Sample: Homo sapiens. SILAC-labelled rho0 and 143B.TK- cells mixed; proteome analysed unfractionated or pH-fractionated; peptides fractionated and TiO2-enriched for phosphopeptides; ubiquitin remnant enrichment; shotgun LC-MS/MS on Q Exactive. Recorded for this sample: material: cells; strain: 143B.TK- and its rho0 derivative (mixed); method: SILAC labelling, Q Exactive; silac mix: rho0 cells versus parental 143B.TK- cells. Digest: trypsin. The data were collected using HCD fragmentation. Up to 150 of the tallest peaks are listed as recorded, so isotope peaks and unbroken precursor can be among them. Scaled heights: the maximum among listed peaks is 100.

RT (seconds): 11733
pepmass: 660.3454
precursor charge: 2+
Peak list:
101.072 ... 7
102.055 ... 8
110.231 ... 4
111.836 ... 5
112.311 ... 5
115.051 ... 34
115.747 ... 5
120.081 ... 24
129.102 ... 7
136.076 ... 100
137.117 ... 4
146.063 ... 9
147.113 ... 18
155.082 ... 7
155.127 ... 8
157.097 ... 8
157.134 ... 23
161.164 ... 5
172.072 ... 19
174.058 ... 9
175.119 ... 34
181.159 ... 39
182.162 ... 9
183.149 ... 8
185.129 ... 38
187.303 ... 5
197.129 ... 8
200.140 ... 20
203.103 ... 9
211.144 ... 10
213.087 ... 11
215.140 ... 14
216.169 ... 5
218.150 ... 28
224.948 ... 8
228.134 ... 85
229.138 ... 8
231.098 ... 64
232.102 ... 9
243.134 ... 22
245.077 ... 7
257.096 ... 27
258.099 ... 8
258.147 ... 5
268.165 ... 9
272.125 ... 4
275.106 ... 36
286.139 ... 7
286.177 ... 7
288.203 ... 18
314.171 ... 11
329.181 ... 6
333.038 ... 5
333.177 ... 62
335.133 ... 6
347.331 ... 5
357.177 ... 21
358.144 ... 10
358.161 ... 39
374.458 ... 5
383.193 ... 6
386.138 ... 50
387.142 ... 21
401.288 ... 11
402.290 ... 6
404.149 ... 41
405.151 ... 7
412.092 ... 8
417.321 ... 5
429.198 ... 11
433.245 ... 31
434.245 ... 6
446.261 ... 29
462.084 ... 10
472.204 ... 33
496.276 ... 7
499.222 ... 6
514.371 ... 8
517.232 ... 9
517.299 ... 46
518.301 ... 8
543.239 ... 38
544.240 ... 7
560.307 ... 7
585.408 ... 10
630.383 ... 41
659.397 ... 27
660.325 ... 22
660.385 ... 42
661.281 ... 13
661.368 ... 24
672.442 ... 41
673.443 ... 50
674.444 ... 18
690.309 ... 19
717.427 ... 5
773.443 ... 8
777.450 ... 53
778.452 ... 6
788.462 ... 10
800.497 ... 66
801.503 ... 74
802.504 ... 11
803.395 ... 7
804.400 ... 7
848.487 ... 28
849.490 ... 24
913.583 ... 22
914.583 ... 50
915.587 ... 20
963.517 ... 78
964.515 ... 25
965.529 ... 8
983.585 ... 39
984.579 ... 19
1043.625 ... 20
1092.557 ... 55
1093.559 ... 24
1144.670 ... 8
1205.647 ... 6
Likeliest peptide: (carb)-ALEDAFLAIDAK
Match probability: 0.99
Formula: C59H94N14O20
Monoisotopic mass: 1318.6769 Da
Share of listed intensity explained: 37%
Fragment ions:
- 102.06: imm. E
- 115.05: b1
- 120.08: imm. F
- 129.10: y1-H2O
- 147.11: y1
- 200.14: a2
- 218.15: y2
- 228.13: b2
- 229.14: b2 isotope
- 329.18: a3
- 333.18: y3
- 357.18: b3
- 358.16: internal LED
- 429.20: internal LEDA
- 446.26: y4
- 472.20: b4
- 517.30: y5
- 518.30: y5 isotope
- 543.24: b5
- 544.24: b5 isotope
- 630.38: y6
- 690.31: b6
- 777.45: y7
- 778.45: y7 isotope
- 803.40: b7
- 804.40: b7 isotope
- 848.49: y8
- 849.49: y8 isotope
- 963.52: y9
- 964.52: y9 isotope
- 1092.56: y10
- 1093.56: y10 isotope
- 1205.65: y11